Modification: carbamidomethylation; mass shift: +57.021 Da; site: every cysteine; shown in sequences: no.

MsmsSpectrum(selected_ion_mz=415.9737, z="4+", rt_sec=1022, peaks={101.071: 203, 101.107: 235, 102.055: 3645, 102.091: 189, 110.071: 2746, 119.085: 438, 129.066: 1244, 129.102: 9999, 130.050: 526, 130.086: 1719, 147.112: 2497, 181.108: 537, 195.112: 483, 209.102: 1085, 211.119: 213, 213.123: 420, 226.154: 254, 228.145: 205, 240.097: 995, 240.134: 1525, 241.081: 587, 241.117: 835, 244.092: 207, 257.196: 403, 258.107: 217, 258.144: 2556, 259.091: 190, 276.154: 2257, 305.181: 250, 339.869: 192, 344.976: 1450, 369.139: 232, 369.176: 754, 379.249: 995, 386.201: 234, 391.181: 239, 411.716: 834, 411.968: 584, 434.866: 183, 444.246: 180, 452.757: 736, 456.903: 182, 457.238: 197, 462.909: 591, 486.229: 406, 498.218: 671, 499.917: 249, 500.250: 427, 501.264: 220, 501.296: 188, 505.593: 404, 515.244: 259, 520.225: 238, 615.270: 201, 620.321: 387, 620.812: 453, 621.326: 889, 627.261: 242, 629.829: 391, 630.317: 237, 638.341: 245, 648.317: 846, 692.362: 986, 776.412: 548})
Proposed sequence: KEQEELKKKEDEK
How sure: firm
Formula: C70H121N19O27
Precursor error: -1.3 ppm
Explained intensity: 63%
Backbone bonds with an ion: 11 of 12
Species: Homo sapiens
Observed mass: 1659.866 Da
Order not fixed by the main ion series: K1-E2
Peaks accounted for: {"imm Q": 101.071, "a1": 101.107, "imm E": 102.055, "y1-H2O": 129.102, "y1-NH3": 130.086, "y1": 147.112, "b2-H2O": 240.134, "b2-NH3": 241.117, "b2": 258.144, "y2": 276.154, "y8^3": 339.869, "b3-NH3": 369.176, "b3": 386.201, "y3": 391.181, "precursor-NH3^4": 411.716, "precursor-NH3^4+i": 411.968, "y7-NH3^2": 444.246, "y7^2": 452.757, "b4-NH3": 498.218, "KKED internal": 501.264, "b12^3": 505.593, "b4": 515.244, "y4": 520.225, "b5-NH3": 627.261, "y10-NH3^2": 629.829, "y10^2": 638.341, "y5": 648.317, "y6": 776.412}

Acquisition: Sample source (organism): Homo sapiens. Sample details: method: strong cation exchange fractionation; extract: strong cation exchange peptide fraction; fraction: SCX fraction 5. Proteins were proteolysed with trypsin. Fragmentation = HCD.